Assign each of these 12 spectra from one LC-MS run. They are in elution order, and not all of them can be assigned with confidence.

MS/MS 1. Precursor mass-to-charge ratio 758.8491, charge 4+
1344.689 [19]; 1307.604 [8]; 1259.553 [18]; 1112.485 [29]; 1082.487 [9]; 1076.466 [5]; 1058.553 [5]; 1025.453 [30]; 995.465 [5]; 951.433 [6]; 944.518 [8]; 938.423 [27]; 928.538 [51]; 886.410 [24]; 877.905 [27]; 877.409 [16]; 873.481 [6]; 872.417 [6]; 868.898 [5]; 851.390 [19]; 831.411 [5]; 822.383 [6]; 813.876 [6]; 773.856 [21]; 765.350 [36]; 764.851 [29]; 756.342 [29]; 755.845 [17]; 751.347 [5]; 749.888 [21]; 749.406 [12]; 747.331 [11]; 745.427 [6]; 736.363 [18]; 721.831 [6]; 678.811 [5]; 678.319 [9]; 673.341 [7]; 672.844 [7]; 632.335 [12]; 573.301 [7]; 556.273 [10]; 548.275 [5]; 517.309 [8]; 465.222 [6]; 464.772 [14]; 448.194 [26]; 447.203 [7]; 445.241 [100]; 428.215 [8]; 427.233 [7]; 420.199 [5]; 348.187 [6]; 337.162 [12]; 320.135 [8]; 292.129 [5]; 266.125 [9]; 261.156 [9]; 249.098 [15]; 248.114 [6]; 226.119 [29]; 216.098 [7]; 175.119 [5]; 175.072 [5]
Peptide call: QHAQPGKEHVMESSPQFSSSDYQPSNK picked at isotope +2 98%
PTMs: none
Calculated mass: 3029.3574 Da
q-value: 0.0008
Ion assignments: {"175.07": "int. SS", "226.12": "int. QP", "248.11": "b2-H2O", "249.10": "b2-NH3", "261.16": "y2", "266.13": "b2", "292.13": "int. YQ", "320.14": "b3-NH3", "337.16": "b3", "348.19": "y3", "427.23": "y4-H2O", "428.22": "y4-NH3", "445.24": "y4", "448.19": "b4-NH3", "465.22": "b4", "548.28": "b10-NH3²⁺", "556.27": "y5-NH3", "573.30": "y5", "721.83": "b13-NH3²⁺", "736.36": "y6", "764.85": "b14-H2O²⁺", "765.35": "b14-NH3²⁺", "773.86": "b14²⁺", "813.88": "b15-NH3²⁺", "822.38": "b15²⁺", "851.39": "y7", "877.41": "b16-H2O²⁺", "877.91": "b16-NH3²⁺", "886.41": "b16²⁺", "938.42": "y8", "951.43": "b17-NH3²⁺", "1025.45": "y9", "1112.49": "y10", "1259.55": "y11"}

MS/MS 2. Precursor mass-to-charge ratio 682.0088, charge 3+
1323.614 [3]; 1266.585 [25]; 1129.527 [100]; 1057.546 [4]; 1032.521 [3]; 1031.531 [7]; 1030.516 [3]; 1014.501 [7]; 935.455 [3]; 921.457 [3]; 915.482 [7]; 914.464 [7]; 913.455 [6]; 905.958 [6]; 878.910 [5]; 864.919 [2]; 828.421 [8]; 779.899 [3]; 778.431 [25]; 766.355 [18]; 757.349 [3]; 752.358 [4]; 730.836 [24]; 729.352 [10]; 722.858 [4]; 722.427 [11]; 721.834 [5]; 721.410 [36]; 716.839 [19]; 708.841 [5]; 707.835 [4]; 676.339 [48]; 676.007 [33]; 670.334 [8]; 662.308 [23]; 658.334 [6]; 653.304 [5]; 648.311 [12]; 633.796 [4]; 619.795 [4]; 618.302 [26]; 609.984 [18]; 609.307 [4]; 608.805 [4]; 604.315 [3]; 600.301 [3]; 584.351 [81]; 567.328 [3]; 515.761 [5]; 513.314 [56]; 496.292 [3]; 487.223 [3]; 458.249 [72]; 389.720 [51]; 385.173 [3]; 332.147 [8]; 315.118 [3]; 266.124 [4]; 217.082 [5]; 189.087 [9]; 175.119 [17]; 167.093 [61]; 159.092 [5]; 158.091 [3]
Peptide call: SEGGRIEVWDHH[Carbamidomethyl]APQLR 70%
Ion assignments: {"158.09": "y1-NH3", "159.09": "immonium W", "175.12": "y1", "189.09": "a2", "217.08": "b2", "266.12": "int. H[Carbamidomethyl]A", "332.15": "int. HH[Carbamidomethyl]", "389.72": "y6²⁺", "458.25": "y7²⁺", "487.22": "b5", "496.29": "y4-NH3", "513.31": "y4", "515.76": "y8²⁺", "567.33": "y5-NH3", "584.35": "y5", "608.81": "y9²⁺", "609.31": "y9²⁺ M+1", "609.98": "y15³⁺", "633.80": "b11²⁺", "658.33": "y10²⁺", "676.01": "precursor-H2O³⁺", "676.34": "precursor-NH3³⁺", "721.83": "b12-H2O²⁺", "722.86": "y11²⁺", "729.35": "b7", "730.84": "b12²⁺", "757.35": "b13-H2O²⁺", "766.36": "b13²⁺", "778.43": "y6", "828.42": "b8", "878.91": "b15²⁺", "905.96": "y15-NH3²⁺", "914.46": "y15²⁺", "915.48": "y7", "935.46": "b16²⁺", "1014.50": "b9", "1030.52": "y8", "1129.53": "b10", "1266.59": "b11"}

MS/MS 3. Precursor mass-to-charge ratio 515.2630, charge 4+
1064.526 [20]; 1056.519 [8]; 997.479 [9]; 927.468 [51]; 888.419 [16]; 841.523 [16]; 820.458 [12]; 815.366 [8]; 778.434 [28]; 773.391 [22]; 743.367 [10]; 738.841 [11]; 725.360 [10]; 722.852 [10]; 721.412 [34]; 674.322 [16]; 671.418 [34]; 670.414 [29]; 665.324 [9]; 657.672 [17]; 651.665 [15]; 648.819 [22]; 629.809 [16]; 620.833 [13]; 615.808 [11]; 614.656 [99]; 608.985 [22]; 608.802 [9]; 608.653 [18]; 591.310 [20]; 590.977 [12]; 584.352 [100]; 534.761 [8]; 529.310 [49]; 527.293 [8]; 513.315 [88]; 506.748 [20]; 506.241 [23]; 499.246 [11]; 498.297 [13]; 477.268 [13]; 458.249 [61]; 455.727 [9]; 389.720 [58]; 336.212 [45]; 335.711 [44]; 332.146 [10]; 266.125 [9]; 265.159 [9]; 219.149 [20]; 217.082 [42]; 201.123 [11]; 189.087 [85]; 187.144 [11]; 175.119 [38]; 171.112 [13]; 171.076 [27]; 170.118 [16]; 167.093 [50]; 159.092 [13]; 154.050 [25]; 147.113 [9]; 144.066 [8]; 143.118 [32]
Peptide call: SEAGRIEVWDHH[Carbamidomethyl]APQLR 70%; SEAGRIEVWDH[Carbamidomethyl]HAPQLR 5%
Too few site-determining ions to place the modification firmly.
Ion assignments for the first candidate: {"159.09": "immonium W", "175.12": "y1", "189.09": "a2", "217.08": "b2", "266.13": "int. H[Carbamidomethyl]A", "332.15": "int. HH[Carbamidomethyl]", "389.72": "y6²⁺", "458.25": "y7²⁺", "513.32": "y4", "584.35": "y5", "590.98": "y14³⁺", "591.31": "y14³⁺ M+1", "608.80": "y9²⁺", "614.66": "y15³⁺", "657.67": "y16³⁺", "722.85": "y11²⁺", "725.36": "b7-H2O", "743.37": "b7", "778.43": "y6"}

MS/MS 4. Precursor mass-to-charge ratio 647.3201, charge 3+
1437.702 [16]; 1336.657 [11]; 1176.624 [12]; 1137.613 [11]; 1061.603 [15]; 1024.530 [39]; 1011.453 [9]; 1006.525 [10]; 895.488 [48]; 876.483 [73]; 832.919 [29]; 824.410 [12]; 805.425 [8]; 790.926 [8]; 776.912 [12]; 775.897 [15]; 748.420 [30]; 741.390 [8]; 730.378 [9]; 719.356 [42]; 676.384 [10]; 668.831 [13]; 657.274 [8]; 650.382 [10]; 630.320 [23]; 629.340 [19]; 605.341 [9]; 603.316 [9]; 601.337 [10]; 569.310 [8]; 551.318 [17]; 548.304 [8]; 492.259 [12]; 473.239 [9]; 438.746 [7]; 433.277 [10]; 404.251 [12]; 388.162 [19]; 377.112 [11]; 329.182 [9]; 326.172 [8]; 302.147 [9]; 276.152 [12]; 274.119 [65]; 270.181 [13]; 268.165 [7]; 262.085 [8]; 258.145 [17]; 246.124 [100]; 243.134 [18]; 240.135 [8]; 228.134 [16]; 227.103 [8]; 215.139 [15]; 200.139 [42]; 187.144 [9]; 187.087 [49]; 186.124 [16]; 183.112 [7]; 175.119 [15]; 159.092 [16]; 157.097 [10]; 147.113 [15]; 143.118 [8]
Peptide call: SWNITC[Carbamidomethyl]DGKPEVFKEK picked at isotope +2 99%
PTMs: carbamidomethylation on C6
Calculated mass: 1936.9353 Da
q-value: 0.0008
Ion assignments: {"147.11": "y1", "159.09": "immonium W", "186.12": "int. GK", "187.14": "int. IT-CO", "200.14": "int. NI-CO", "215.14": "int. IT", "227.10": "int. PE", "228.13": "int. NI", "246.12": "a2", "258.15": "y2-H2O", "262.09": "int. TC[Carbamidomethyl]", "274.12": "b2", "326.17": "int. PEV", "329.18": "int. NIT", "377.11": "int. TC[Carbamidomethyl]D", "388.16": "b3", "404.25": "y3", "438.75": "y7²⁺", "473.24": "int. PEVF", "551.32": "y4", "601.34": "int. PEVFK", "650.38": "y5", "668.83": "y11²⁺", "719.36": "y12²⁺", "730.38": "int. PEVFKE", "775.90": "y13²⁺", "824.41": "y14-NH3²⁺", "832.92": "y14²⁺", "876.48": "y7", "1061.60": "y9", "1176.62": "y10", "1336.66": "y11", "1437.70": "y12"}

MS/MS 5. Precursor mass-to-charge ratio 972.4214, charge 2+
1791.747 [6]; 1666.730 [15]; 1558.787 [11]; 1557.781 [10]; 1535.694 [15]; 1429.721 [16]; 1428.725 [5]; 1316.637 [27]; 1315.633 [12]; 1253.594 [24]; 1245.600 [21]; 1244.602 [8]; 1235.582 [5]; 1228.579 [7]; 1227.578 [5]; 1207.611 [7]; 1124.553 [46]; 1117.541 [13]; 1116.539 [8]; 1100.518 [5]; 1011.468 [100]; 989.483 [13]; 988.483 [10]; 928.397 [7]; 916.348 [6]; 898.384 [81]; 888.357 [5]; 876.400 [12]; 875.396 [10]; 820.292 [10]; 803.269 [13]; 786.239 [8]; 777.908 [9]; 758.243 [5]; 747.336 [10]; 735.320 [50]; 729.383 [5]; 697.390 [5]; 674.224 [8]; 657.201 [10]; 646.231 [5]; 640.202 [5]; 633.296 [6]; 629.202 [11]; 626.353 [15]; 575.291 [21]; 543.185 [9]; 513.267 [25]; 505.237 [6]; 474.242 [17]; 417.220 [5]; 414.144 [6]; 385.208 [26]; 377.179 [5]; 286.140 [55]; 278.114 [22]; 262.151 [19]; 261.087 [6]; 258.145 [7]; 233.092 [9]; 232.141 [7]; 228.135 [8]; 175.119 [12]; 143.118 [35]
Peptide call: YNMNAN[Ammonia-loss]EILYC[Carbamidomethyl]TGGQGR 35%; YNMN[Ammonia-loss]ANEILYC[Carbamidomethyl]TGGQGR 35%
Too few site-determining ions to place the modification firmly.
Ion assignments for the first candidate: {"175.12": "y1", "232.14": "y2", "261.09": "b2-NH3", "278.11": "b2", "414.14": "int. MNAN[Ammonia-loss]", "417.22": "y4", "474.24": "y5", "575.29": "y6", "674.22": "b6-NH3", "735.32": "y7", "803.27": "b7-NH3", "820.29": "b7", "898.38": "y8", "916.35": "b8-NH3", "1011.47": "y9", "1124.55": "y10", "1235.58": "y11-H2O", "1253.59": "y11", "1535.69": "y14", "1666.73": "y15"}

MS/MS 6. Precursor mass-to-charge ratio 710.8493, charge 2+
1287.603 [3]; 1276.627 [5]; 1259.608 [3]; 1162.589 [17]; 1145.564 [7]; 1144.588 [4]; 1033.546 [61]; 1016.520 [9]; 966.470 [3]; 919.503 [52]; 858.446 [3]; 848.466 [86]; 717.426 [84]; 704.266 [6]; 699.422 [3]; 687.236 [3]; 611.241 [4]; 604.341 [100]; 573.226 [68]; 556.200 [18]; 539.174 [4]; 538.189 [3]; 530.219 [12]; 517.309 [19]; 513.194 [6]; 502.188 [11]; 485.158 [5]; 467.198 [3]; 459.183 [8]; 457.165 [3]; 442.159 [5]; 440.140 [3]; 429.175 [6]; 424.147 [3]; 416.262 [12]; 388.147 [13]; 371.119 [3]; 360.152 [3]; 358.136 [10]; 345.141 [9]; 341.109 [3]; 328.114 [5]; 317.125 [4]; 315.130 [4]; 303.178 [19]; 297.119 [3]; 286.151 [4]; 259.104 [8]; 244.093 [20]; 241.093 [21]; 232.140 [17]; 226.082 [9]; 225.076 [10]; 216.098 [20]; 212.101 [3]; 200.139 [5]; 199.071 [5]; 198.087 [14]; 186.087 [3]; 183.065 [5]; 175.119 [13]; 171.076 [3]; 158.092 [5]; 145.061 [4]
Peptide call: [Carbamyl]-TNENAMISTLAGR 85%
PTMs: carbamylation on the N-terminus
Calculated mass: 1419.6776 Da
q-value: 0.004
Ion assignments: {"145.06": "b1", "158.09": "y1-NH3", "175.12": "y1", "186.09": "int. NA", "216.10": "int. NE-CO", "226.08": "int. NE-H2O", "232.14": "y2", "241.09": "b2-H2O", "244.09": "int. NE", "259.10": "b2", "286.15": "y3-NH3", "297.12": "int. ENA-H2O", "303.18": "y3", "315.13": "int. ENA", "317.13": "int. NAM", "358.14": "int. NEN", "360.15": "a3", "371.12": "b3-NH3", "388.15": "b3", "416.26": "y4", "429.18": "int. NENA", "485.16": "b4-NH3", "502.19": "b4", "517.31": "y5", "556.20": "b5-NH3", "573.23": "b5", "604.34": "y6", "687.24": "b6-NH3", "704.27": "b6", "717.43": "y7", "848.47": "y8", "919.50": "y9", "1016.52": "y10-NH3", "1033.55": "y10", "1144.59": "y11-H2O", "1145.56": "y11-NH3", "1162.59": "y11", "1259.61": "y12-NH3", "1276.63": "y12"}

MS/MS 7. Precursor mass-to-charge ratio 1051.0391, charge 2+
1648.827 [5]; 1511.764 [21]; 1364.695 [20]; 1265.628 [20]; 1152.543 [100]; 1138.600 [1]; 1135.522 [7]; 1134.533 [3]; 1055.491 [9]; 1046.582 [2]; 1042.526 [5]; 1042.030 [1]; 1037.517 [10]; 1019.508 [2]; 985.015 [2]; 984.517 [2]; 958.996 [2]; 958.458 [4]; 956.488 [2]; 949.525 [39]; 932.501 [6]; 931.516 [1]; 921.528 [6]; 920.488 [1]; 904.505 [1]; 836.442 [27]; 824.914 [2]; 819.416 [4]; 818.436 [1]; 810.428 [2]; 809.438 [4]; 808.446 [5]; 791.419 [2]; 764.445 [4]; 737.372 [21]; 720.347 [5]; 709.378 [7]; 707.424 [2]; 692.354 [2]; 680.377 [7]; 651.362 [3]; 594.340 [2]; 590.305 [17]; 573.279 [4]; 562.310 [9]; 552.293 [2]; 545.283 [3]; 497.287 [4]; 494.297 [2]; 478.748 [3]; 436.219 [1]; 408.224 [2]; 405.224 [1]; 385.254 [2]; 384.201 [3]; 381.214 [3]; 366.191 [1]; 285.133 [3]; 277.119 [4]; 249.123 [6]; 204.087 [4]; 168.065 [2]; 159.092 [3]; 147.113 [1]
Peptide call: ANGPLHFVIPPPREWQQD 90%
PTMs: none
Calculated mass: 2100.0541 Da
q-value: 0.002
Peptide ends: one end was not made by the enzyme
Ion assignments: {"159.09": "immonium W", "285.13": "int. HF", "384.20": "int. HFV", "405.22": "int. GPLH", "436.22": "b5-NH3", "497.29": "int. LHFV", "562.31": "a6", "573.28": "b6-NH3", "590.31": "b6", "594.34": "int. PLHFV", "707.42": "int. PLHFVI", "709.38": "a7", "720.35": "b7-NH3", "737.37": "b7", "808.45": "a8", "818.44": "b8-H2O", "819.42": "b8-NH3", "824.91": "y13²⁺", "836.44": "b8", "920.49": "b16²⁺", "921.53": "a9", "931.52": "b9-H2O", "932.50": "b9-NH3", "949.53": "b9", "984.52": "b17²⁺", "985.02": "b17²⁺ M+1", "1042.03": "precursor-H2O²⁺", "1042.53": "precursor-NH3²⁺", "1046.58": "b10", "1055.49": "y8", "1134.53": "y9-H2O", "1135.52": "y9-NH3", "1152.54": "y9", "1265.63": "y10", "1364.70": "y11", "1511.76": "y12", "1648.83": "y13"}

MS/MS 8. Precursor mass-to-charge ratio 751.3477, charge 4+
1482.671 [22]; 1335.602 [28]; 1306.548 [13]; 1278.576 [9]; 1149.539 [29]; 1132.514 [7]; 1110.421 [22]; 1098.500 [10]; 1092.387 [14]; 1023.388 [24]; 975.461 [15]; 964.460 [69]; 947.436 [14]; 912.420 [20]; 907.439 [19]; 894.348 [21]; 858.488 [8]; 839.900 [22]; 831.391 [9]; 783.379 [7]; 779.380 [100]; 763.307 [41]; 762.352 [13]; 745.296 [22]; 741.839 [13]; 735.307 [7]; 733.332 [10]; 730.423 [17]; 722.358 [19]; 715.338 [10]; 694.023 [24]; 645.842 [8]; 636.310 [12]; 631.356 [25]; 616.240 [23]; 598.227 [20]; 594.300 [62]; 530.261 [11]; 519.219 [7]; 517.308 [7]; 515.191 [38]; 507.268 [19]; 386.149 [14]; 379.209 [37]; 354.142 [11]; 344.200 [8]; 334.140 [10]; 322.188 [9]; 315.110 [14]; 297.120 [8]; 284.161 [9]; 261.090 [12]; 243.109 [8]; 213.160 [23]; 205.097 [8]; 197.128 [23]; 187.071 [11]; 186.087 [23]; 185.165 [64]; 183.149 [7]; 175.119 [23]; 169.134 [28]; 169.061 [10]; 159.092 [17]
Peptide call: VIPGC[Carbamidomethyl]AETFMESPVFGEGQGQGQSQGFR picked at isotope +2 99%
PTMs: carbamidomethylation on C5
Calculated mass: 2999.3542 Da
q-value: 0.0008
Source protein: 12S seed storage protein CRB (CRB, P15456)
Ion assignments: {"169.06": "int. GE-H2O", "169.13": "int. PV-CO", "175.12": "y1", "185.17": "a2", "186.09": "int. GQ", "187.07": "int. GE", "197.13": "int. PV", "205.10": "int. FG", "213.16": "b2", "243.11": "int. GQG", "261.09": "int. ME", "284.16": "int. SPV", "315.11": "int. PGC[Carbamidomethyl]", "322.19": "y2", "334.14": "int. FGE", "344.20": "int. PVF", "379.21": "y3", "386.15": "int. PGC[Carbamidomethyl]A", "507.27": "y4", "515.19": "int. PGC[Carbamidomethyl]AE", "530.26": "int. PVFGE", "594.30": "y5", "616.24": "int. PGC[Carbamidomethyl]AET", "722.36": "y6", "733.33": "y14-NH3²⁺", "741.84": "y14²⁺", "762.35": "y7-NH3", "779.38": "y7", "831.39": "y16-NH3²⁺", "839.90": "y16²⁺", "907.44": "y8", "947.44": "y9-NH3", "964.46": "y9", "975.46": "b9", "1132.51": "y11-NH3", "1149.54": "y11", "1278.58": "y12", "1335.60": "y13", "1482.67": "y14"}

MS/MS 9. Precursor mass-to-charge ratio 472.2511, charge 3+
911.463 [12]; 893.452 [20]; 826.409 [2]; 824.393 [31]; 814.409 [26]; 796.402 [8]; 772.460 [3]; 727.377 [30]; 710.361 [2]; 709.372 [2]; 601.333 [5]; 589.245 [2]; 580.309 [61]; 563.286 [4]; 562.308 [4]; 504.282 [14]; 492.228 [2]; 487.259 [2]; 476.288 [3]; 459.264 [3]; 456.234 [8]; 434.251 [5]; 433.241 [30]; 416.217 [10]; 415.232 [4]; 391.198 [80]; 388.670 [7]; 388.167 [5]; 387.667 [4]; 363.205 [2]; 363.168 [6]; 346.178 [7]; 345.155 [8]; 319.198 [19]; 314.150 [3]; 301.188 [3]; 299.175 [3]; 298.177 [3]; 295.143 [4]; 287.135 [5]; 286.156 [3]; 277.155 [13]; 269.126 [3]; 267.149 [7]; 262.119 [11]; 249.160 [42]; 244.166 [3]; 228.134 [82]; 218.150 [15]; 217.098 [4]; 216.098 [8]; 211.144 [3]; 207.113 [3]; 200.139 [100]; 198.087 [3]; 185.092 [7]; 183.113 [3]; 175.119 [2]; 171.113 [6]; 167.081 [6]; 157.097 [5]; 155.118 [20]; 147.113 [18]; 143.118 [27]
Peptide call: [Carbamidomethyl]-GLYLPSFFNTAK 75%
Ion assignments: {"147.11": "y1", "157.10": "int. PS-CO", "167.08": "int. PS-H2O", "185.09": "int. PS", "198.09": "int. NT-H2O", "200.14": "a2", "211.14": "int. LP", "216.10": "int. NT", "218.15": "y2", "228.13": "b2", "249.16": "int. LY-CO", "262.12": "int. FN", "267.15": "int. FF-CO", "269.13": "int. NTA-H2O", "277.16": "int. LY", "287.14": "int. NTA", "295.14": "int. FF", "298.18": "int. LPS", "301.19": "y3-H2O", "319.20": "y3", "345.16": "int. FNT-H2O", "363.17": "int. FNT", "363.21": "a3", "391.20": "b3", "415.23": "y4-H2O", "416.22": "y4-NH3", "433.24": "y4", "456.23": "y8²⁺", "476.29": "a4", "504.28": "b4", "563.29": "y5-NH3", "580.31": "y5", "601.33": "b5", "709.37": "y6-H2O", "727.38": "y6", "796.40": "y7-H2O", "814.41": "y7", "893.45": "y8-H2O", "911.46": "y8"}

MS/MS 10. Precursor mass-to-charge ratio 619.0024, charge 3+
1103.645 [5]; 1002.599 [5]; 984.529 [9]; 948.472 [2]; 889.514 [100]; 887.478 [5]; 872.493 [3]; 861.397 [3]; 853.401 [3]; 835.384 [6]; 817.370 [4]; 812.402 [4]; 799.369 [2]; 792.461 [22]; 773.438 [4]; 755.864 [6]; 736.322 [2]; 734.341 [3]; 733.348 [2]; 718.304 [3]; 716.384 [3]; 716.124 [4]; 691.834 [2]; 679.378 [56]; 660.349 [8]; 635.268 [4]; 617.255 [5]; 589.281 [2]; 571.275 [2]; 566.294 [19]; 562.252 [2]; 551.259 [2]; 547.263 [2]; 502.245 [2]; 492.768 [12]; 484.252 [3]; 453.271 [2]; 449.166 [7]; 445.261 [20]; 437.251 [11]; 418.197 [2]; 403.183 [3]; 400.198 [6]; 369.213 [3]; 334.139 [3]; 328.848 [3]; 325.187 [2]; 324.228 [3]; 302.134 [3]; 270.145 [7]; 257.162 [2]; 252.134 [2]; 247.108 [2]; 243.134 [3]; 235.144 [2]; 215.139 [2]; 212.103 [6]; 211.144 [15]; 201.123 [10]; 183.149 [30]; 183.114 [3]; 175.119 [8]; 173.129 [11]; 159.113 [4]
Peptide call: VTSVN[Deamidated]SYTLPILEYVR 98%
PTMs: deamidation on N5
Calculated mass: 1853.9775 Da
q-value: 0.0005
Ion assignments: {"173.13": "a2", "175.12": "y1", "183.11": "b2-H2O", "183.15": "int. LP-CO", "201.12": "b2", "211.14": "int. LP", "215.14": "int. TL", "243.13": "int. LE", "257.16": "y2-NH3", "270.15": "b3-H2O", "302.13": "int. SVN[Deamidated]", "324.23": "int. LPI", "369.21": "b4-H2O", "403.18": "int. TSVN[Deamidated]", "437.25": "y3", "445.26": "y7²⁺", "453.27": "int. PILE", "566.29": "y4", "571.28": "b6-H2O", "589.28": "b6", "679.38": "y5", "734.34": "b7-H2O", "792.46": "y6", "835.38": "b8-H2O", "853.40": "b8", "872.49": "y7-NH3", "889.51": "y7", "948.47": "b9-H2O", "1002.60": "y8", "1103.65": "y9"}

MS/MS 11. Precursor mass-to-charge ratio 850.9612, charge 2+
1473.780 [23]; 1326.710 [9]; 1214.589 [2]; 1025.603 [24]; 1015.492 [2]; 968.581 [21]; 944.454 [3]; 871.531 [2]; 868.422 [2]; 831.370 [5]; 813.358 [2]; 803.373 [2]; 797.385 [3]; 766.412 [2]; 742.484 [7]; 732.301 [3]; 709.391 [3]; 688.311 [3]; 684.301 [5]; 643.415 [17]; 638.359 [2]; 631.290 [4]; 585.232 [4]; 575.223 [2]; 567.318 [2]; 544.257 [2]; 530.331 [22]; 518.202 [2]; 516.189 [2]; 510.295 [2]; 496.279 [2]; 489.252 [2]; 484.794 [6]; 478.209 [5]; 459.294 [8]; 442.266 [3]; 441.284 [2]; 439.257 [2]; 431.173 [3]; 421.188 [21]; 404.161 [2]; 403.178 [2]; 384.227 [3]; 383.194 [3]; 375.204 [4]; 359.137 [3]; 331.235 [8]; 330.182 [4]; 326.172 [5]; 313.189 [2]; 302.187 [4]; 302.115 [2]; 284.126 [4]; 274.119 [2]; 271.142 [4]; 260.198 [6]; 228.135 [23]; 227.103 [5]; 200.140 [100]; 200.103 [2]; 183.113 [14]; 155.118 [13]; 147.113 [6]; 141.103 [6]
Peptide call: NIFN[Ammonia-loss]GFGPEVIAQALK 65%
Ion assignments: {"147.11": "y1", "200.10": "int. AQ", "200.14": "a2", "227.10": "int. PE", "228.14": "b2", "260.20": "y2", "271.14": "int. AQA", "284.13": "int. GPE", "302.12": "int. FN[Ammonia-loss]G", "313.19": "int. IAQ", "326.17": "int. PEV", "331.24": "y3", "359.14": "int. N[Ammonia-loss]GFG", "375.20": "b3", "383.19": "int. GPEV", "384.23": "int. IAQA", "439.26": "int. PEVI", "441.28": "y4-H2O", "442.27": "y4-NH3", "459.29": "y4", "484.79": "y9²⁺", "510.30": "int. PEVIA", "530.33": "y5", "643.42": "y6", "742.48": "y7", "813.36": "b8-NH3", "871.53": "y8", "968.58": "y9", "1025.60": "y10", "1326.71": "y13", "1473.78": "y14"}

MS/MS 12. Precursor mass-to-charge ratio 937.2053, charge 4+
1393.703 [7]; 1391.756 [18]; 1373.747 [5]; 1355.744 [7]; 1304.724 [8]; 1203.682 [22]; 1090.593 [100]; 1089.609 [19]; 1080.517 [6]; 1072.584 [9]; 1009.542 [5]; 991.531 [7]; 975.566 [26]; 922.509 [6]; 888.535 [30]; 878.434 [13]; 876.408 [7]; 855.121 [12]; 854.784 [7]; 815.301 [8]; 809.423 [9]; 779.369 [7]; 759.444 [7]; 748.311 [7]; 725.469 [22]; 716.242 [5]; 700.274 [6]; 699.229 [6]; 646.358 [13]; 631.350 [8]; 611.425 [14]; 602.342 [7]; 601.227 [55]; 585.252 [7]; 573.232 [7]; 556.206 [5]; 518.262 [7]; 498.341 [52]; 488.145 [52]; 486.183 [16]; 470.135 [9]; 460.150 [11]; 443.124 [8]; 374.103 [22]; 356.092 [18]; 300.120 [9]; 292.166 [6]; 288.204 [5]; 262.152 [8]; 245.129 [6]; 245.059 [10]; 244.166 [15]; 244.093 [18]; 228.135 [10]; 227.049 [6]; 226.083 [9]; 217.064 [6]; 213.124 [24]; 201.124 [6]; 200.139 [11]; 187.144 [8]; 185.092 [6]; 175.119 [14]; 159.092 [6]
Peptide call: C[Carbamidomethyl]TENLDDPSDADVYKPSLGYISTLN[Deamidated]SYNLPILR picked at isotope +1 60%; C[Carbamidomethyl]TEN[Deamidated]LDDPSDADVYKPSLGYISTLN[Deamidated]SYNLPILR 10%
A deamidated peptide is hard to tell from a heavier isotope of the unmodified one.
Ion assignments for the first candidate: {"175.12": "y1", "185.09": "int. PS", "200.14": "int. NL-CO", "201.12": "int. SL", "226.08": "int. EN-H2O", "228.14": "int. NL", "244.09": "int. EN", "288.20": "y2", "292.17": "int. YK", "300.12": "int. DPS", "486.18": "int. PSDAD", "488.15": "b4-NH3", "498.34": "y4", "518.26": "int. PSLGY", "585.25": "int. PSDADV", "601.23": "b5-NH3", "602.34": "y10²⁺", "611.43": "y5", "631.35": "int. PSLGYI", "725.47": "y6", "888.54": "y7", "975.57": "y8", "1072.58": "y9-H2O", "1090.59": "y9", "1203.68": "y10", "1304.72": "y11", "1373.75": "y12-H2O", "1391.76": "y12"}

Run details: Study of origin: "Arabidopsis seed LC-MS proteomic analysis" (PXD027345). The sample derives from Arabidopsis thaliana. Conditions of this sample: strain: Columbia-0; material: germinating seeds; genotype: wild type; extract: total protein, chloroform/methanol precipitation, tryptic digest. The proteins were cleaved with trypsin. Setup: Q Exactive HF, HCD.